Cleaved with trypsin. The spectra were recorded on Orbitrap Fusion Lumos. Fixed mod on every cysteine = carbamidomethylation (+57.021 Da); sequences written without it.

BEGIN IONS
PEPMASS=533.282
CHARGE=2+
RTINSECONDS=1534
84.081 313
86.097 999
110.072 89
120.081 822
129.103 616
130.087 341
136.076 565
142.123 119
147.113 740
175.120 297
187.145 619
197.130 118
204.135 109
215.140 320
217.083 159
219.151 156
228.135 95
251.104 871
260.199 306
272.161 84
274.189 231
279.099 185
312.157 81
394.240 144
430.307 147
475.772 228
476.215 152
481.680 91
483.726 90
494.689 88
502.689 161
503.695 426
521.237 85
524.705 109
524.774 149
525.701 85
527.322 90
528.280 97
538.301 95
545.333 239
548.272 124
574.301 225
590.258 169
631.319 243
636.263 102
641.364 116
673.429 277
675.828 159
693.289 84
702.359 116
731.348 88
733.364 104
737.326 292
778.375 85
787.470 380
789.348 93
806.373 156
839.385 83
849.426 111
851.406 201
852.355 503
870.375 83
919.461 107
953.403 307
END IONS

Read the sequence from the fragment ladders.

Precursor neutral mass is 1064.549 Da (m/z 533.282, charge state 2+).

y series, reading in from the C-terminus, initial value water plus a proton (19.018):
y1 147.113: +128.095 = K
y2 260.199: +113.086 = L/I
y4 430.307: +170.108 = a gap consistent with A + V, or G + L/I
y5 545.333: +115.026 = D
y6 673.429: +128.096 = K
y7 787.470: +114.041 = N
From the final y ion to the whole peptide (MH+): 278.09 = a gap consistent with D + Y, or M + M(+15.99)

b ladder from the N-terminus, baseline proton = 1.007:
b2 279.099: +278.092 = a gap consistent with D + Y, or F + M, or M + M(+15.99)
b4 521.237: +242.138 = a gap consistent with E + L/I, or K + N
b5 636.263: +115.026 = D
b6 693.289: +57.026 = G
b7 806.373: +113.084 = L/I
b8 919.461: +113.088 = L/I
From the end of the b ladder to the whole peptide (MH+, less water): 128.09 = K

Combined: [278.092 Da]NKDGLLK. These steps give only the mass of each gap. Leu and Ile weigh the same, so both are written L.

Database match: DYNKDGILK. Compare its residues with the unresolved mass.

The gap of 278.092 is DY, calculated 278.090.
The peptide's calculated mass is 1064.550 Da.

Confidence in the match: very strong, 99%
Ions assigned:
ion	m/z
Imm-K-NH3	84.081
Imm-L/I	86.097
y1-H2O	129.103
y1-NH3	130.087
Imm-Y	136.076
y1	147.113
a2	251.104
y2	260.199
b2	279.099
y7^2	394.240
y4	430.307
y8^2	475.772
b4	521.237
precursor-NH3^2	524.774
y5-H2O	527.322
y5	545.333
b5	636.263
y6	673.429
b6	693.289
a7	778.375
y7	787.470
b7-NH3	789.348
b7	806.373
b8	919.461